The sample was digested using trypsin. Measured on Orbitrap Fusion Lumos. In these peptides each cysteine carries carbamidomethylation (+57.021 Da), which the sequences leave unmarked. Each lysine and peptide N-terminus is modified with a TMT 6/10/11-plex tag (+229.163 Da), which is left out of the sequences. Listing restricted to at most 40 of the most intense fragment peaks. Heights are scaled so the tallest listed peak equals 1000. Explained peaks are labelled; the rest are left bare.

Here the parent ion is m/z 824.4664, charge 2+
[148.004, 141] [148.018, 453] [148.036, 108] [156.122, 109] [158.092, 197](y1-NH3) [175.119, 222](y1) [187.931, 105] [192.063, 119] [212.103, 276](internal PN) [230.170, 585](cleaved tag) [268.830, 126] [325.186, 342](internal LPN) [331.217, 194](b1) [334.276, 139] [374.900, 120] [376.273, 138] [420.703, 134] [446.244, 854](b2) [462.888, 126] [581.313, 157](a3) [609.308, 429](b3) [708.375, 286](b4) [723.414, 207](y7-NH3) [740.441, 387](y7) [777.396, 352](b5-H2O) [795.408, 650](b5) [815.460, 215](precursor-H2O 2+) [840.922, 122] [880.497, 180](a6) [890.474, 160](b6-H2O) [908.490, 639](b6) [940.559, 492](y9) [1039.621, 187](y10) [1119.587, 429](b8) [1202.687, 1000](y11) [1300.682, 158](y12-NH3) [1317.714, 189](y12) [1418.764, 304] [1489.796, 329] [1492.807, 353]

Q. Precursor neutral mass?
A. Multiplying (m/z − 1.00728) by 2 gives a neutral mass of 1646.918 Da.

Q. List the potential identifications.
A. TDYVSLPNLLAGR (0.99)